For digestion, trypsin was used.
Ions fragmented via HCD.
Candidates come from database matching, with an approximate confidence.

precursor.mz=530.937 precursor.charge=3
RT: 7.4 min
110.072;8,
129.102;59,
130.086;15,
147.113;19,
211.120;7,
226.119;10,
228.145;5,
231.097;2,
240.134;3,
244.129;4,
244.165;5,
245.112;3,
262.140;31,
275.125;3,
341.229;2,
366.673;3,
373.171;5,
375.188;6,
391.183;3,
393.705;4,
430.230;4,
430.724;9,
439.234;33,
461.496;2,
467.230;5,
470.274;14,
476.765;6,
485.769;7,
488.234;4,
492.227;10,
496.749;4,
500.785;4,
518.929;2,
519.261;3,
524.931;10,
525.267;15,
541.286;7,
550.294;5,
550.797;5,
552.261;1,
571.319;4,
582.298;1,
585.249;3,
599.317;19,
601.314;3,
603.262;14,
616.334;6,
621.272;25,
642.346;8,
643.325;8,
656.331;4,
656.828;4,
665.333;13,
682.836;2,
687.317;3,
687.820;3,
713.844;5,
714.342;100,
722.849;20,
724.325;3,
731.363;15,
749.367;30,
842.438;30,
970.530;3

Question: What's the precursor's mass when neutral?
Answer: Computed: 1589.789 Da. Method: (m/z − 1.00728) × 3.

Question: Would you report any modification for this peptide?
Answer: No modification to report.

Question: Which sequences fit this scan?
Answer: ARIEEDKKETEDK
Confidence: 99%

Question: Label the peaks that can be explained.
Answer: y1-H2O at 129.102, y1-NH3 at 130.086, y1 at 147.113, b2-NH3 at 211.120, b2 at 228.145, int(ET) at 231.097, y2-H2O at 244.129, y2-NH3 at 245.112, y2 at 262.140, b3 at 341.229, y6-NH3^2+ at 366.673, y3-H2O at 373.171, y6^2+ at 375.188, y3 at 391.183, y7-H2O^2+ at 430.230, y7-NH3^2+ at 430.724, y7^2+ at 439.234, b4 at 470.274, b8-H2O^2+ at 476.765, b8^2+ at 485.769, y8-NH3^2+ at 488.234, y4 at 492.227, y8^2+ at 496.749, precursor-H2O^3+ at 524.931, precursor-NH3^3+ at 525.267, b9-H2O^2+ at 541.286, b9^2+ at 550.294, b9^2+ isotope at 550.797, y9-H2O^2+ at 552.261, a5 at 571.319, b5 at 599.317, y5-H2O at 603.262, y5 at 621.272, b11-H2O^2+ at 656.331, b11-NH3^2+ at 656.828, b11^2+ at 665.333, b12-H2O^2+ at 713.844, b6 at 714.342, b12^2+ at 722.849, y6-H2O at 731.363, y6 at 749.367, b7 at 842.438, b8 at 970.530